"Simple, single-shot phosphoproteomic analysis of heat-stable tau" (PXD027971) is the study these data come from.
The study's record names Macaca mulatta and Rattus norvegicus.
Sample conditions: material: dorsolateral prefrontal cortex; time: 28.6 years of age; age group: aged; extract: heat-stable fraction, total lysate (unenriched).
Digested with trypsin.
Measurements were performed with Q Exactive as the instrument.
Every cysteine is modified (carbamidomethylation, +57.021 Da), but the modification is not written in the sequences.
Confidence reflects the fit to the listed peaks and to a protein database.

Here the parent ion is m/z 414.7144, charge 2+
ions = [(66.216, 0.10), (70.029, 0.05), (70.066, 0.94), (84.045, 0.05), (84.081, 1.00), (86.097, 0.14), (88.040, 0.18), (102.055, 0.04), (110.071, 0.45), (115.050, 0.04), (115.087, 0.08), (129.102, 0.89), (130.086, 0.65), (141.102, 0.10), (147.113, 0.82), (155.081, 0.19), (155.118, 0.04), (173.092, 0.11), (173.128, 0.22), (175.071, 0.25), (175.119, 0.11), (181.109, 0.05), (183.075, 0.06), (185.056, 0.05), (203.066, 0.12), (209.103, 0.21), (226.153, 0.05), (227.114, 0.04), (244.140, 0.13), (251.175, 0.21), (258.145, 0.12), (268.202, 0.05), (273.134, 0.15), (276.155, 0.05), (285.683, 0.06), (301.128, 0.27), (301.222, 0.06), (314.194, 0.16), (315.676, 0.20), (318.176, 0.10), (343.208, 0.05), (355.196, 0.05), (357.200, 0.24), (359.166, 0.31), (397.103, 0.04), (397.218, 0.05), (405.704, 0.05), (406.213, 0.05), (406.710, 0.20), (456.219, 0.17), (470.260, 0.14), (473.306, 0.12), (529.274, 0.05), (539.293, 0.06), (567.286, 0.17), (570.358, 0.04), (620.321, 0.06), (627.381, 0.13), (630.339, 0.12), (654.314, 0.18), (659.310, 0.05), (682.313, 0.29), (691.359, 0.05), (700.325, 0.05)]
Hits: {"DSRPPEK": "confident, 99%"}
Precursor mass error: +0.6 ppm; Share of listed intensity explained: 58%; Bond coverage: 6 of 6; Taxon: Macaca mulatta
Interpreted peaks: y1 (147.113), y2 (276.155), y4 (470.260), y6(2+) (357.200), b2 (203.066), b3 (359.166), b4 (456.219), b6 (682.313), y1-H2O (129.102), y1-NH3 (130.086), y2-H2O (258.145), y3-H2O (355.196), b2-H2O (185.056), a1 (88.040), a2 (175.071), a6 (654.314), prec-H2O(2+) (405.704), Imm-P (70.066), Imm-E-H2O (84.045), Imm-K-NH3 (84.081), Imm-E (102.055)